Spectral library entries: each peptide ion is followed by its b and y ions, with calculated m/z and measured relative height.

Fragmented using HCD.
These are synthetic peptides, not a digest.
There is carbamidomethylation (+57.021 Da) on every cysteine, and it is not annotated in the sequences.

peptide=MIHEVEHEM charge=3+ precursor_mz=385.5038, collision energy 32
150.058	47	y1
279.101	6	y2
382.191	22	b3
416.160	48	y3
438.705	4	b7^2+
455.690	100	y7^2+
503.227	4	b8^2+
511.233	10	b4
512.232	17	y8^2+
545.202	24	y4
610.302	7	b5
644.271	22	y5
739.344	11	b6
773.313	41	y6
910.372	7	y7

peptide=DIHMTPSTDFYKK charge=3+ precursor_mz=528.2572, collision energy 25
147.113	15	y1
229.118	15	b2
275.208	10	y2
293.173	28	y4^2+
348.163	31	b6^2+
350.687	17	y5^2+
366.177	39	b3
391.679	12	b7^2+
401.211	24	y6^2+
438.271	26	y3
493.253	72	y8^2+
497.218	21	b4
499.716	4	b9^2+
543.777	21	y9^2+
585.340	42	y4
598.265	93	b5
609.297	29	y10^2+
677.827	100	y11^2+
700.366	60	y5
782.350	23	b7
801.414	46	y6
883.398	5	b8
888.446	21	y7
985.499	18	y8
998.425	20	b9
1086.547	8	y9

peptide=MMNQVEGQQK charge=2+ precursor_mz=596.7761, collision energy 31
147.113	81	y1
263.088	24	b2
275.171	16	y2
460.251	69	y4
589.294	90	y5
688.362	83	y6
816.421	18	y7
930.464	100	y8

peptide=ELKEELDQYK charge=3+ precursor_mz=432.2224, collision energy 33
147.113	28	y1
243.134	1	b2
277.134	2	y4^2+
310.176	58	y2
333.676	2	y5^2+
371.229	2	b3
438.235	20	y3
493.245	1	b8^2+
500.271	5	b4
526.767	6	y8^2+
553.262	100	y4
583.309	8	y9^2+
629.314	4	b5
666.346	16	y5
795.388	4	y6
924.431	5	y7

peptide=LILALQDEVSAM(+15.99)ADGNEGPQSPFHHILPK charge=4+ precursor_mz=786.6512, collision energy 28
147.113	6	y1
227.175	100	b2
244.166	41	y2
340.259	39	b3
357.250	7	y3
411.297	27	b4
524.381	13	b5
650.862	17	y11^2+
652.439	7	b6
664.320	18	y18^3+
679.372	36	y12^2+
687.999	10	y19^3+
717.009	11	y20^3+
743.894	16	y13^2+
800.915	12	y14^2+
829.426	57	y15^2+
886.939	58	y16^2+
896.509	20	b8
911.769	8	y25^3+
922.458	58	y17^2+
967.480	12	b27^3+
973.143	17	y27^3+
995.577	10	b9
995.976	37	y18^2+
1031.494	18	y19^2+
1075.010	50	y20^2+
1124.544	9	y21^2+
1153.646	7	b11
1189.066	8	y22^2+
1246.579	16	y23^2+